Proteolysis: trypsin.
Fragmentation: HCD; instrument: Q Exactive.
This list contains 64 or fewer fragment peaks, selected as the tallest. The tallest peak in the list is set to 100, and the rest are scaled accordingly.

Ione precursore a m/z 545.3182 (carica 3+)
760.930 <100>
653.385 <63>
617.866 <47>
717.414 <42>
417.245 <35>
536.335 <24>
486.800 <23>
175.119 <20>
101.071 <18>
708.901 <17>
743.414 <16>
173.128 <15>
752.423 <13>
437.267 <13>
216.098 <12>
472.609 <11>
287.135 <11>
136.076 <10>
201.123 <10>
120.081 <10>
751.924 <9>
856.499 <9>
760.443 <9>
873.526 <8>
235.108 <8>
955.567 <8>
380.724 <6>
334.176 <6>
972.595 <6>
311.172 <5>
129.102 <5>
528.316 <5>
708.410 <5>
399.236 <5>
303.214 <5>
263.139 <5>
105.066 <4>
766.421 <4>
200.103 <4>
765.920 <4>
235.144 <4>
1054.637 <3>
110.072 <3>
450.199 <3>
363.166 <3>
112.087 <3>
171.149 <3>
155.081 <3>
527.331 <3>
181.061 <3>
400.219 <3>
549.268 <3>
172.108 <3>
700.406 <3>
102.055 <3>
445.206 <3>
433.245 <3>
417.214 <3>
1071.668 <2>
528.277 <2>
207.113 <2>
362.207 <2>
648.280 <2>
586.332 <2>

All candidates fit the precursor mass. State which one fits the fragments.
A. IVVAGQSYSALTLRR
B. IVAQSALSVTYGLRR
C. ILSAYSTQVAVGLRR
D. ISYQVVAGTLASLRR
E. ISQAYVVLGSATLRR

Answer: E
Compare the matched b and y ions: 2 for A, 2 for B, 2 for C, 6 for D and 15 for E.

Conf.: 0.99
Assigned peaks:
- y1+ +R, 175.119
- y7+, 760.443
- y7++, 380.724
- y8+ +L, 873.526
- y8++, 437.267
- y9+ +V, 972.595
- y9++, 486.800
- y10+ +V, 1071.668
- y10++, 536.335
- y11++ +Y, 617.866
- y12++ +A, 653.385
- y13++ +Q, 717.414
- y14++ +S, 760.930
- b2+ +IS, 201.123
- b4+ +QA, 400.219
- y9-NH3+, 955.567
- y10-NH3+, 1054.637
- y13-H2O++, 708.410
- y13-NH3++, 708.901
- y14-H2O++, 751.924
- y14-NH3++, 752.423
- b3-H2O+, 311.172
- b7-H2O+, 743.414
- b8-H2O+, 856.499
- a2+, 173.128
- internal-QA-CO, 172.108
- internal-QA, 200.103
- internal-AY-CO, 207.113
- internal-SQ, 216.098
- internal-AY, 235.108
- internal-YV-CO, 235.144
- internal-YV, 263.139
- internal-SQA, 287.135
- internal-AYV, 334.176
- internal-YVV, 362.207
- internal-QAY, 363.166
- internal-AYVV, 433.245
- internal-SQAY, 450.199
- imm. Q, 101.071
- imm. R-NH3, 112.087
- imm. Y, 136.076